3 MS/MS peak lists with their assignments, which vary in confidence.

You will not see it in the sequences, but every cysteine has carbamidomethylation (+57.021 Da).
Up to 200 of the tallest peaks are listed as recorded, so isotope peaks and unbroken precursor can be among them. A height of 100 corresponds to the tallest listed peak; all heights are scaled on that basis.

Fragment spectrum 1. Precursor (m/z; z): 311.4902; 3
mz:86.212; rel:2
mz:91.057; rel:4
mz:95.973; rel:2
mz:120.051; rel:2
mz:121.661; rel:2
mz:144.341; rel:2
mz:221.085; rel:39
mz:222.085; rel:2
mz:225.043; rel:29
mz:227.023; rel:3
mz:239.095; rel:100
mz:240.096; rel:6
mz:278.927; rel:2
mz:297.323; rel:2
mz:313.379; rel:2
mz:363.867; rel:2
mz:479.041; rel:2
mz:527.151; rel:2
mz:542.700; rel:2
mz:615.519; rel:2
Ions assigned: nothing assigned
First choice: unassigned

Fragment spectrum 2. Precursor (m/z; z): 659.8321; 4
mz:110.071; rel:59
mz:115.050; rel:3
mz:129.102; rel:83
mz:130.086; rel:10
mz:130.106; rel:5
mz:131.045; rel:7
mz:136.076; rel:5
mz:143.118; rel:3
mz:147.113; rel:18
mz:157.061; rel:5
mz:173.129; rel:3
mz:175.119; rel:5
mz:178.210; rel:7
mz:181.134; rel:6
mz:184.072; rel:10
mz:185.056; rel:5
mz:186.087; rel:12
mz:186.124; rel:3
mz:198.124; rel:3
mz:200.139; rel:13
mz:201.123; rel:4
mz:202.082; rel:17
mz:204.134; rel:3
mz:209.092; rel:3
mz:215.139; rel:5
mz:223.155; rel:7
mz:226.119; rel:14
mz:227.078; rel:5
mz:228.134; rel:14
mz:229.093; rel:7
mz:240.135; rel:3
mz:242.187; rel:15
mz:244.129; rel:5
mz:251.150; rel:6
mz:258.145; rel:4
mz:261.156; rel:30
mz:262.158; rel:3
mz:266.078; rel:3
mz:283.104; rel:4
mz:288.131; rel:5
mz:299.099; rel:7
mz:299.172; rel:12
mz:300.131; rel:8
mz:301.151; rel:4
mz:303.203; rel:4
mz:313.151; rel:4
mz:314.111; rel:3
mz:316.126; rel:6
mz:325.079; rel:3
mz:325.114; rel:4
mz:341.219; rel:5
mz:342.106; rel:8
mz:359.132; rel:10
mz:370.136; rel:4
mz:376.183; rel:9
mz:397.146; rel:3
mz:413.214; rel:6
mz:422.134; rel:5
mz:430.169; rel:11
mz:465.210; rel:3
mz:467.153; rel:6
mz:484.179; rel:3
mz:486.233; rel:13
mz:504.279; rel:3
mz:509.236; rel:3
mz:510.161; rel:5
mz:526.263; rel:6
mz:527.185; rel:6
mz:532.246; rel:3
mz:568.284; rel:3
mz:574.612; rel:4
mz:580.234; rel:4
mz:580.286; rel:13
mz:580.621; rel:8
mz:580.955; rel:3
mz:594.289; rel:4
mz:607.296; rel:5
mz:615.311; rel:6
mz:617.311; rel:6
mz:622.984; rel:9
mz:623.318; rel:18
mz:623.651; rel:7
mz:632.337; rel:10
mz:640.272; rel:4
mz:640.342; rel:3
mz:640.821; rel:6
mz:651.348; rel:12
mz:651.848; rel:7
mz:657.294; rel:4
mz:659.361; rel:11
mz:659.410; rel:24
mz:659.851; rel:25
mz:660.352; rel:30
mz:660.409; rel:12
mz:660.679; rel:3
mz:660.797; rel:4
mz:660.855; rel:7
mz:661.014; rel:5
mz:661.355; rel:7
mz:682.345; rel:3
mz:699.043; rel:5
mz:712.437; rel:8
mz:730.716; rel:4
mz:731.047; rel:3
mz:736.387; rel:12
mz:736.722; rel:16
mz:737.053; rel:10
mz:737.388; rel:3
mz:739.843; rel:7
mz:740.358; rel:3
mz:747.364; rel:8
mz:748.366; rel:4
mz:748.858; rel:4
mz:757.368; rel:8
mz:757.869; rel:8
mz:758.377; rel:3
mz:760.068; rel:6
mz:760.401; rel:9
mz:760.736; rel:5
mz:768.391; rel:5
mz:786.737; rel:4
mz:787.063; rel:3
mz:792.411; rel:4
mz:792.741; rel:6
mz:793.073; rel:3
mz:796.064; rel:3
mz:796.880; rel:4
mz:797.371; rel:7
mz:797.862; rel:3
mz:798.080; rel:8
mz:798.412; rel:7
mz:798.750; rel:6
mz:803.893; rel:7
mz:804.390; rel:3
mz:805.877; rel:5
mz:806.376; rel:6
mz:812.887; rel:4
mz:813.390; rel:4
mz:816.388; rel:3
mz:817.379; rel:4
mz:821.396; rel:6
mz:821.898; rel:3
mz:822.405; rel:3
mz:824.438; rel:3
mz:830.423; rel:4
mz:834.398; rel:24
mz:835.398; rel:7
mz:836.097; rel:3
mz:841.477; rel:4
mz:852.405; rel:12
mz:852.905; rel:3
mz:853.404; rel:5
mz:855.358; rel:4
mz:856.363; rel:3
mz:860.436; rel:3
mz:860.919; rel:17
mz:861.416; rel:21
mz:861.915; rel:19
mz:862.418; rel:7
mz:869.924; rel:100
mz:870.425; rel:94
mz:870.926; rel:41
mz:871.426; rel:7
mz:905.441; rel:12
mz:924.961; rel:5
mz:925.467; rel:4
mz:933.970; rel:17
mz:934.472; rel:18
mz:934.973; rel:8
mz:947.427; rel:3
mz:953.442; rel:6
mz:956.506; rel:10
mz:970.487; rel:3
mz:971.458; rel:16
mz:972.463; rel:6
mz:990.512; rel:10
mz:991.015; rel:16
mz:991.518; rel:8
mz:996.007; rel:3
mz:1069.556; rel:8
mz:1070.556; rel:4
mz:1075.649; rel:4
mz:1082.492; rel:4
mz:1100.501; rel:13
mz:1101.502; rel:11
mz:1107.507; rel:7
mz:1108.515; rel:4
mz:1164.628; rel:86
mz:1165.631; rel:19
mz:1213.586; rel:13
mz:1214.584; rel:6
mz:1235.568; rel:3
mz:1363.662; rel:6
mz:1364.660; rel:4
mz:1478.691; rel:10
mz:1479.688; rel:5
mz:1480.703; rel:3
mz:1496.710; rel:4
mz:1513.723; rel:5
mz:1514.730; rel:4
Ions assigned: 147.113 -> y1 | 261.156 -> y2 | 376.183 -> y3 | 504.279 -> y4 | 632.337 -> y5 | 747.364 -> y6 | 834.398 -> y7 | 971.458 -> y8 | 486.233 -> y8²⁺ | 1100.501 -> y9 | 1213.586 -> y10 | 607.296 -> y10²⁺ | 1513.723 -> y13 | 757.368 -> y13²⁺ | 821.396 -> y14²⁺ | 869.924 -> y15²⁺ | 580.286 -> y15³⁺ | 933.970 -> y16²⁺ | 622.984 -> y16³⁺ | 990.512 -> y17²⁺ | 736.387 -> y19³⁺ | 760.068 -> y20³⁺ | 798.080 -> y21³⁺ | 129.102 -> y1-H2O | 130.086 -> y1-NH3 | 244.129 -> y2-NH3 | 615.311 -> y5-NH3 | 816.388 -> y7-H2O | 817.379 -> y7-NH3 | 953.442 -> y8-H2O | 1082.492 -> y9-H2O | 1496.710 -> y13-NH3 | 748.858 -> y13-NH3²⁺ | 812.887 -> y14-NH3²⁺ | 860.919 -> y15-H2O²⁺ | 861.416 -> y15-NH3²⁺ | 924.961 -> y16-H2O²⁺ | 760.401 -> b14-NH3²⁺ | 184.072 -> internal SN-H2O | 186.087 -> internal NA | 198.124 -> internal PQ-CO | 200.139 -> internal NI-CO | 202.082 -> internal SN | 226.119 -> internal PQ | 228.134 -> internal NI | 242.187 -> internal LK | 299.172 -> internal ANI | 300.131 -> internal NAN | 301.151 -> internal SNV | 313.151 -> internal PQS | 341.219 -> internal NIL | 413.214 -> internal NANI | 526.263 -> internal PQSNV | 110.071 -> imm. H | 130.106 -> y1-H2O M+1 | 262.158 -> y2 M+1 | 580.621 -> y15³⁺ M+1 | 580.955 -> y15³⁺ M+2 | 623.318 -> y16³⁺ M+1 | 623.651 -> y16³⁺ M+2 | 736.722 -> y19³⁺ M+1 | 737.053 -> y19³⁺ M+2 | 737.388 -> y19³⁺ M+3 | 748.366 -> y6 M+1 | 757.869 -> y13²⁺ M+1 | 758.377 -> y13²⁺ M+2 | 798.412 -> y21³⁺ M+1 | 798.750 -> y21³⁺ M+2 | 813.390 -> y14-NH3²⁺ M+1 | 821.898 -> y14²⁺ M+1 | 822.405 -> y14²⁺ M+2 | 835.398 -> y7 M+1 | 861.915 -> y15-NH3²⁺ M+1 | 862.418 -> y15-NH3²⁺ M+2 | 870.425 -> y15²⁺ M+1 | 870.926 -> y15²⁺ M+2 | 871.426 -> y15²⁺ M+3 | 925.467 -> y16-H2O²⁺ M+1 | 934.472 -> y16²⁺ M+1 | 934.973 -> y16²⁺ M+2 | 972.463 -> y8 M+1 | 991.015 -> y17²⁺ M+1 | 991.518 -> y17²⁺ M+2 | 1101.502 -> y9 M+1 | 1214.584 -> y10 M+1 | 1514.730 -> y13 M+1
First choice: [Acetyl]-SN[Deamidated]NANILKPQSNVLEHSDQKDNK
P(correct): 50%
Not ruled out: [Acetyl]-SNN[Deamidated]ANILKPQSNVLEHSDQKDNK (35%); [Acetyl]-SNNANILKPQSNVLEHSDQKDNK selected as M+1 (5%)

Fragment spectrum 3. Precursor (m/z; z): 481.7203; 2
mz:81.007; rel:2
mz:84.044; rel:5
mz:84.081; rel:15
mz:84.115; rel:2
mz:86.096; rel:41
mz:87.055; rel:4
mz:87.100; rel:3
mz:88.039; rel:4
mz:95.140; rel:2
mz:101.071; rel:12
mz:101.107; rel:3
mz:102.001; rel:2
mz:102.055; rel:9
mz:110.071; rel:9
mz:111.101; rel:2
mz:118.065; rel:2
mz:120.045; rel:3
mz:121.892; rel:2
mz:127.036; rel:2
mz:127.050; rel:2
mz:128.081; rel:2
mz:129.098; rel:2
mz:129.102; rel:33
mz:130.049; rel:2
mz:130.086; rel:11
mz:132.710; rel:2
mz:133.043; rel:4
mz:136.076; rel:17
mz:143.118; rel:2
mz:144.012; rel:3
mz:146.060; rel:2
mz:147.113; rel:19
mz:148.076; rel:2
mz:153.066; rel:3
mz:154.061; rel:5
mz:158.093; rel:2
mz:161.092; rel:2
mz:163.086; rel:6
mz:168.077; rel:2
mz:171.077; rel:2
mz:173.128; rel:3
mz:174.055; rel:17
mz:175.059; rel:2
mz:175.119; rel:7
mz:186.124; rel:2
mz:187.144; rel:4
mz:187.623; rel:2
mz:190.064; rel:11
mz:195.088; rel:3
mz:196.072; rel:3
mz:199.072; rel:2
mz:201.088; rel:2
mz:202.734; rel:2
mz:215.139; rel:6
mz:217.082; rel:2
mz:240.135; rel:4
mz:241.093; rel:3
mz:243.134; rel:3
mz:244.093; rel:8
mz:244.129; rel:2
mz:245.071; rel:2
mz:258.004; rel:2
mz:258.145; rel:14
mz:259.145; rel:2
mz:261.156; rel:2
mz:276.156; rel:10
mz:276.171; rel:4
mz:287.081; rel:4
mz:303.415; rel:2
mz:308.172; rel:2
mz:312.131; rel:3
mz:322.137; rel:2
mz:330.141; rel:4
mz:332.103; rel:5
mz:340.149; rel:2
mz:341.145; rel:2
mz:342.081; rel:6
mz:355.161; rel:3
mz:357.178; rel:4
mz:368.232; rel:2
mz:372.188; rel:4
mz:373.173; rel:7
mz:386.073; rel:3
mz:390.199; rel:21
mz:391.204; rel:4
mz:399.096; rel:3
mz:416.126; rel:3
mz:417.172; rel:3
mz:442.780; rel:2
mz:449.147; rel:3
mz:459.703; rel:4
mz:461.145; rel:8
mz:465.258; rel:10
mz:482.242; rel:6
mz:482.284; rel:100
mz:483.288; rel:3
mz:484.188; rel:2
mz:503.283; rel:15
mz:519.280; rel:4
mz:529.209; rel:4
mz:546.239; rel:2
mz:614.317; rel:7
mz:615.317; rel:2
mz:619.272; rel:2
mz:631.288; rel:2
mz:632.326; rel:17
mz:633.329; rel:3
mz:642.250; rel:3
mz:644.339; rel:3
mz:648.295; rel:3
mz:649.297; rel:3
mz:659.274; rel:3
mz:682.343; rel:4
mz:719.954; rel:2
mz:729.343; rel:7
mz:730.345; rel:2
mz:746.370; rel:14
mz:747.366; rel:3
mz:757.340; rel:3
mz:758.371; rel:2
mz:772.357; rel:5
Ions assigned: 147.113 -> y1 | 261.156 -> y2 | 390.199 -> y3 | 746.370 -> y6 | 217.082 -> b2 | 129.102 -> y1-H2O | 130.086 -> y1-NH3 | 244.129 -> y2-NH3 | 372.188 -> y3-H2O | 373.173 -> y3-NH3 | 614.317 -> y5-NH3 | 729.343 -> y6-NH3 | 199.072 -> b2-H2O | 357.178 -> internal N[Deamidated]IQ | 84.044 -> imm. E-H2O | 84.081 -> imm. K-NH3 | 86.096 -> imm. L/I | 87.055 -> imm. N | 101.071 -> imm. Q | 101.107 -> imm. K | 102.055 -> imm. E | 87.100 -> imm. L/I M+1 | 391.204 -> y3 M+1 | 615.317 -> y5-NH3 M+1 | 730.345 -> y6-NH3 M+1 | 747.366 -> y6 M+1
First choice: TN[Deamidated]N[Deamidated]IQENK
P(correct): 55%
Not ruled out: TN[Deamidated]NIQ[Deamidated]ENK (25%); TN[Deamidated]N[Deamidated]QIENK (5%)

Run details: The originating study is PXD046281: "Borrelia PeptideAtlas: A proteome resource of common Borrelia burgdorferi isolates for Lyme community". This sample is of Borreliella burgdorferi origin. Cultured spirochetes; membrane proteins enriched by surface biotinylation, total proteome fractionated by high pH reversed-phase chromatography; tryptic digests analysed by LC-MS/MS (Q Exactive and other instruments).